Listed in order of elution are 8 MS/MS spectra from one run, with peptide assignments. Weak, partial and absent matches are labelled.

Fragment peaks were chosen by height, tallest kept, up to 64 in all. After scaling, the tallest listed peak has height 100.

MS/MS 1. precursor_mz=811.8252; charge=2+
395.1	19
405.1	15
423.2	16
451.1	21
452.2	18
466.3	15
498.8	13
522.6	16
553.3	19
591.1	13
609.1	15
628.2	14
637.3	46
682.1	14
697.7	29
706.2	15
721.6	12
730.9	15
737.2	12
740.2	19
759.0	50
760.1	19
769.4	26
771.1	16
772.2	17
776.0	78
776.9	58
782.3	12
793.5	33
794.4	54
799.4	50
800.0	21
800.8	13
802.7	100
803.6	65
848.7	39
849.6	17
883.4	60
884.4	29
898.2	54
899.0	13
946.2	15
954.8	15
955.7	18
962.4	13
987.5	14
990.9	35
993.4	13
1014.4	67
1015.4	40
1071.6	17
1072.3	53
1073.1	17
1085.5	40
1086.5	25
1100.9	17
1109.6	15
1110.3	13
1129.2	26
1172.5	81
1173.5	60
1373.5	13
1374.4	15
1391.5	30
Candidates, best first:
1. N[+0.9840]DGYSAMNSESAYGR (confidence 85%)
2. anything else (confidence 15%)
PTMs: deamidation on N1
Chemical formula: C65H95N19O28S
Bonds covered: 9 of 14
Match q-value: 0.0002
Order taken from the database: N1-Y4, S9-E10, G14-R15
Peak annotations: 395.1 (y3), 423.2 (a4), 451.1 (b4), 466.3 (y4), 553.3 (y5), 609.1 (b6), 740.2 (b7), 769.4 (y7), 802.7 (prec-H2O 2+), 883.4 (y8), 884.4 (y8 iso1), 1014.4 (y9), 1015.4 (y9 iso1), 1085.5 (y10), 1086.5 (y10 iso1), 1172.5 (y11), 1173.5 (y11 iso1), 1373.5 (b13-H2O), 1391.5 (b13)

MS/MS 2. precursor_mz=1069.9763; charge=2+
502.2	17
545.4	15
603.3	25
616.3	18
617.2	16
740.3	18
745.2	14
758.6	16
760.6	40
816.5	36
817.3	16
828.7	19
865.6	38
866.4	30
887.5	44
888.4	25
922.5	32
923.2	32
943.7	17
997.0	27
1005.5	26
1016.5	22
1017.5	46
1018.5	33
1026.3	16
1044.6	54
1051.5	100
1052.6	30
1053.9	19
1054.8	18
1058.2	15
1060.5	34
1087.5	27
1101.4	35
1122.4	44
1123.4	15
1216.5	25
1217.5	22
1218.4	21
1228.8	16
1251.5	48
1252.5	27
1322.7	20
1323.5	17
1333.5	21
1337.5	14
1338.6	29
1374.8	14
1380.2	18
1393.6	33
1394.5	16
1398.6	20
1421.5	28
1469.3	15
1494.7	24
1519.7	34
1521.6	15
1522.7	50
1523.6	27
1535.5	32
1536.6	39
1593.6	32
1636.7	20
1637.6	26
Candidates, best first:
1. MYLHAEAAEAEGFDTPEEK isolated at M+1 (confidence 99%)
PTMs: none
Chemical formula: C93H136N22O34S
Bonds covered: 10 of 18
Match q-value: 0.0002
Order taken from the database: M1-H4, G12-D14, P16-K19
Peak annotations: 502.2 (y4), 545.4 (b4), 603.3 (y5), 616.3 (b5), 745.2 (b6), 816.5 (b7), 817.3 (b7 iso1), 865.6 (y7 or y16 2+), 887.5 (b8), 888.4 (b8 iso1), 922.5 (y8), 1016.5 (b9), 1051.5 (y9), 1052.6 (y9 iso1), 1060.5 (prec-H2O 2+), 1087.5 (b10), 1122.4 (y10), 1123.4 (y10 iso1), 1216.5 (b11), 1217.5 (b11 iso1), 1251.5 (y11), 1252.5 (y11 iso1), 1322.7 (y12), 1323.5 (y12 iso1), 1393.6 (y13), 1394.5 (y13 iso1), 1522.7 (y14), 1523.6 (y14 iso1), 1535.5 (b14), 1536.6 (b14 iso1), 1593.6 (y15), 1636.7 (b15)

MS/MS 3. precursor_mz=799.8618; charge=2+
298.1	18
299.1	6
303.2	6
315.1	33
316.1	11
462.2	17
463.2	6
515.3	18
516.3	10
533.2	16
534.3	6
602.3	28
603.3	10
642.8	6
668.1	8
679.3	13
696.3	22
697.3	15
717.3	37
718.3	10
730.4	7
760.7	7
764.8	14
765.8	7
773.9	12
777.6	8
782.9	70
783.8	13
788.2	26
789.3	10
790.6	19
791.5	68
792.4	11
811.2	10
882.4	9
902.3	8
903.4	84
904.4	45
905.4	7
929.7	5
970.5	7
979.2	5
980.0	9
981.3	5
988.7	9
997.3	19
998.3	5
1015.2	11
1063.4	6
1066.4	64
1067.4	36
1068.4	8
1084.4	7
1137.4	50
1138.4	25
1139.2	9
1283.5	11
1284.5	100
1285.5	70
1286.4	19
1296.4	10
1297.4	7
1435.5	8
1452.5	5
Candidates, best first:
1. WQFAYN[+0.9840]ADSPDGVK (confidence 99%)
PTMs: deamidation on N6
Chemical formula: C73H99N17O24
Bonds covered: 10 of 13
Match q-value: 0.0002
Order taken from the database: W1-Q2, P10-D11, G12-V13
Peak annotations: 298.1 (b2-NH3), 303.2 (y3), 315.1 (b2), 462.2 (b3), 463.2 (b3 iso1), 515.3 (y5), 533.2 (b4), 534.3 (b4 iso1), 602.3 (y6), 603.3 (y6 iso1), 642.8 (y12 2+), 679.3 (b5-NH3), 696.3 (b5), 717.3 (y7), 718.3 (y7 iso1), 788.2 (y8), 789.3 (y8 iso1), 790.6 (prec-H2O 2+), 811.2 (b6), 882.4 (b7), 903.4 (y9), 904.4 (y9 iso1), 997.3 (b8), 998.3 (b8 iso1), 1066.4 (y10), 1067.4 (y10 iso1), 1084.4 (b9), 1137.4 (y11), 1138.4 (y11 iso1), 1284.5 (y12), 1285.5 (y12 iso1), 1296.4 (b11), 1297.4 (b11 iso1), 1435.5 (b13-NH3), 1452.5 (b13)

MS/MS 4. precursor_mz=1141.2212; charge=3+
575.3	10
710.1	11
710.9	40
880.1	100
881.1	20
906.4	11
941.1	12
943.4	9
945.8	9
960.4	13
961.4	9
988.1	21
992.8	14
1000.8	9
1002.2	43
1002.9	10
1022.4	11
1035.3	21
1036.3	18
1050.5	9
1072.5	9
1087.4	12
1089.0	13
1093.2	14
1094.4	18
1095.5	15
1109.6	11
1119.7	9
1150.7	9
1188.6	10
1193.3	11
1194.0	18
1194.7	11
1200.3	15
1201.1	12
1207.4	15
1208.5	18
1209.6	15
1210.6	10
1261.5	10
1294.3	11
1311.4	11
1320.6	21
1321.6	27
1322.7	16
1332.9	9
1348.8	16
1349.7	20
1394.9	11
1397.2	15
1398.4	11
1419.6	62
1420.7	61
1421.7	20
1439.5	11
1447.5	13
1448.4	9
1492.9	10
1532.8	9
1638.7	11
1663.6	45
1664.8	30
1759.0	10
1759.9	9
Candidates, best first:
1. VEDRGEGYEPESVSEPELPGN[+0.9840]QAGGFGLFIIK (confidence 80%)
2. VEDRGEGYEPESVSEPELPGNQ[+0.9840]AGGFGLFIIK (confidence 5%)
3. anything else (confidence 15%)
Peak annotations under the best match: 880.1 (y17 2+), 906.4 (b8), 945.8 (b17 2+), 988.1 (y19 2+), 1002.2 (b18 2+), 1022.4 (y10), 1035.3 (b9), 1050.5 (b19 2+), 1150.7 (y11), 1194.0 (y23 2+), 1261.5 (b11), 1394.9 (b27 2+), 1419.6 (y14), 1420.7 (y14 iso1), 1447.5 (b13), 1448.4 (b13 iso1), 1532.8 (y15), 1638.7 (b31 2+), 1663.6 (b15), 1664.8 (b15 iso1), 1759.0 (y17), 1759.9 (y17 iso1)

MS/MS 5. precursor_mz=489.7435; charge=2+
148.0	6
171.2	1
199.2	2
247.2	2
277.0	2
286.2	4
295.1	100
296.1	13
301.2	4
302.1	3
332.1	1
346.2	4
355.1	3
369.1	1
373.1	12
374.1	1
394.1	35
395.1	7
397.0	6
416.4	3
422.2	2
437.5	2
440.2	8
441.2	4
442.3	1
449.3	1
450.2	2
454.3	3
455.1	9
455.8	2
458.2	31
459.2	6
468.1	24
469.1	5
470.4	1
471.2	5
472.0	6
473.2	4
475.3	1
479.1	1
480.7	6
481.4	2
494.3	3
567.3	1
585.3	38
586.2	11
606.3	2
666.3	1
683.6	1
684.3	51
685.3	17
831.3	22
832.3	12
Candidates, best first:
1. N[+0.9840]GEAIVVFE (confidence 95%)
PTMs: deamidation on N1
Chemical formula: C44H67N9O16
Bonds covered: 5 of 8
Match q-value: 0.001
Order taken from the database: N1-E3, I5-V6
Peak annotations: 148.0 (y1), 277.0 (y2-H2O), 295.1 (y2), 302.1 (b3), 355.1 (b4-H2O), 373.1 (b4), 374.1 (b4 iso1), 394.1 (y3), 395.1 (y3 iso1), 458.2 (a5), 468.1 (b5-H2O), 480.7 (prec-H2O 2+), 585.3 (b6), 586.2 (b6 iso1), 606.3 (y5), 684.3 (b7), 685.3 (b7 iso1), 831.3 (b8), 832.3 (b8 iso1)

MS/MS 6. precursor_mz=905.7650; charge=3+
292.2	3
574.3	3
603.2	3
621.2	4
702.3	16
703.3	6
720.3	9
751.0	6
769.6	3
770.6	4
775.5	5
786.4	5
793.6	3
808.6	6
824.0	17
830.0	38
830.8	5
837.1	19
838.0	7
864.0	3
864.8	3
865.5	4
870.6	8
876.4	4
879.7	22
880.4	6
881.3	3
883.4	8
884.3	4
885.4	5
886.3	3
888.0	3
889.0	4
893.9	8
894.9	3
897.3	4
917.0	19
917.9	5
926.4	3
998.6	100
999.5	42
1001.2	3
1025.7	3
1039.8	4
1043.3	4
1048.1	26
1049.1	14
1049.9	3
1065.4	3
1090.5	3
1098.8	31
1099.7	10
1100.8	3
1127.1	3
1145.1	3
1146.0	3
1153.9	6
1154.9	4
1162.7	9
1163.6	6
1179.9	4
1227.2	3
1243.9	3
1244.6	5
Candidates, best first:
1. DIYQTVYC[+57.0215]GN[+0.9840]STMAHLFLELNPK (confidence 75%)
2. DIYQTVYC[+57.0215]GNSTMAHLFLELN[+0.9840]PK (confidence 10%)
3. anything else (confidence 15%)
Peak annotations under the best match: 621.2 (b5), 702.3 (b12 2+ or b6-H2O), 720.3 (b6), 751.0 (y13 2+), 808.6 (y14 2+), 830.0 (y21 3+), 837.1 (y15 2+), 865.5 (b7-H2O), 883.4 (b7), 884.3 (b7 iso1), 917.0 (y16 2+), 998.6 (y17 2+), 1043.3 (b8), 1048.1 (y18 2+), 1098.8 (y19 2+), 1162.7 (y20 2+)

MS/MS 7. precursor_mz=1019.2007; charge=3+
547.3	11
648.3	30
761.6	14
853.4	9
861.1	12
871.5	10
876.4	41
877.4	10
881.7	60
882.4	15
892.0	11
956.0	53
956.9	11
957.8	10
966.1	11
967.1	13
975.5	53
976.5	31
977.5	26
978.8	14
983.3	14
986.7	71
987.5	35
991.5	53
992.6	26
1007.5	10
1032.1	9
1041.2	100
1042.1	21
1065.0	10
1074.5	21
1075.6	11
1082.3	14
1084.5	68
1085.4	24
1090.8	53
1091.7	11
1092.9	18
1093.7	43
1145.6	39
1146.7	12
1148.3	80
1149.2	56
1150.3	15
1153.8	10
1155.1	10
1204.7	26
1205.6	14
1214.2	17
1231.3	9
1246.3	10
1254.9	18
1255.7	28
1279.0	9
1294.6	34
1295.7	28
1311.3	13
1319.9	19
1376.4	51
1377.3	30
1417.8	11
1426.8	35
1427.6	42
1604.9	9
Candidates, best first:
1. GLLSEEEIGRPLPFGDAQ[+0.9840]AVVDLTELTGK (confidence 60%)
2. anything else (confidence 40%)
Peak annotations: 547.3 (y5), 648.3 (y6), 761.6 (y7 or b14-NH3 2+), 853.4 (b8-H2O), 871.5 (b8), 876.4 (y8), 877.4 (y8 iso1), 881.7 (y17 2+), 882.4 (b17-H2O 2+), 956.0 (b18 2+), 975.5 (y9), 976.5 (y9 iso1), 986.7 (y19 2+), 991.5 (b19 2+), 1032.1 (b20-H2O 2+), 1041.2 (b20 2+), 1065.0 (y20 2+), 1074.5 (y10), 1075.6 (y10 iso1), 1084.5 (b10), 1085.4 (b10 iso1), 1090.8 (b21 2+), 1145.6 (y11), 1146.7 (y11 iso1), 1148.3 (b22 2+), 1204.7 (b23 2+), 1214.2 (y23 2+), 1246.3 (b24-H2O 2+), 1279.0 (y24 2+), 1294.6 (b12), 1295.7 (b12 iso1), 1319.9 (b25 2+), 1376.4 (b26 2+), 1417.8 (b27-H2O 2+), 1426.8 (b27 2+)

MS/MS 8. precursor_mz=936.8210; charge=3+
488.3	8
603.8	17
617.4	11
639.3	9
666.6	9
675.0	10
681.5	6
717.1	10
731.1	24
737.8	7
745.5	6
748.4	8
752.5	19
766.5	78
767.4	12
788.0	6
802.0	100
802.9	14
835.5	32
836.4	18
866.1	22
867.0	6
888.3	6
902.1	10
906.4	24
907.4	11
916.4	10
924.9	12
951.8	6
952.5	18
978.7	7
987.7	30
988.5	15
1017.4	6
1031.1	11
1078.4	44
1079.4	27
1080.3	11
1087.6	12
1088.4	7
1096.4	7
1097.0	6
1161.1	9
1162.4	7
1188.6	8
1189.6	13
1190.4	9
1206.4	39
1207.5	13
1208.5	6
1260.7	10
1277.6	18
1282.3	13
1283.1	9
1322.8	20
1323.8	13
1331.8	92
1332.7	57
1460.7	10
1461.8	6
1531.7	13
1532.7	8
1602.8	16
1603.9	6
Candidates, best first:
1. AVTGGLGLIVHEIAEAAQN[+0.9840]GASMEELVK (confidence 90%)
PTMs: deamidation on N19
Chemical formula: C121H202N32O42S
Bonds covered: 12 of 27
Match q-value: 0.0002
Order taken from the database: A1-I13, N19-G20, E25-L26, V27-K28
Peak annotations: 488.3 (y4), 603.8 (y11 2+), 617.4 (y5), 639.3 (y12 2+), 666.6 (b14 2+), 675.0 (y13 2+), 731.1 (b15 2+), 748.4 (y6), 766.5 (b16 2+), 802.0 (b17 2+), 835.5 (y7), 836.4 (y7 iso1), 866.1 (b18 2+), 888.3 (y8-H2O), 906.4 (y8), 907.4 (y8 iso1), 951.8 (b20 2+), 978.7 (b21-H2O 2+), 987.7 (b21 2+), 1031.1 (b22 2+), 1078.4 (y10), 1079.4 (y10 iso1), 1087.6 (b23-H2O 2+), 1096.4 (b23 2+), 1161.1 (b24 2+), 1188.6 (y11-H2O), 1189.6 (y11-NH3), 1190.4 (y11-NH3 iso1), 1206.4 (y11), 1207.5 (y11 iso1), 1260.7 (b13), 1277.6 (y12), 1282.3 (b26 2+), 1322.8 (b27-H2O 2+), 1331.8 (b27 2+ or b14), 1460.7 (b15), 1461.8 (b15 iso1), 1531.7 (b16 or y15-NH3), 1602.8 (b17), 1603.9 (b17 iso1)

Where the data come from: Biological source: Eubacterium limosum. Sample conditions: strain: ATCC 8486; genome: CP019962.1; material: cells; treatment: gamma-butyrobetaine as growth substrate; dose: 50 mM; medium: defined anaerobic low salt medium. Enzymatic digestion was performed using trypsin. Acquired on Orbitrap Fusion. Fragment m/z values are accurate only to about 0.5.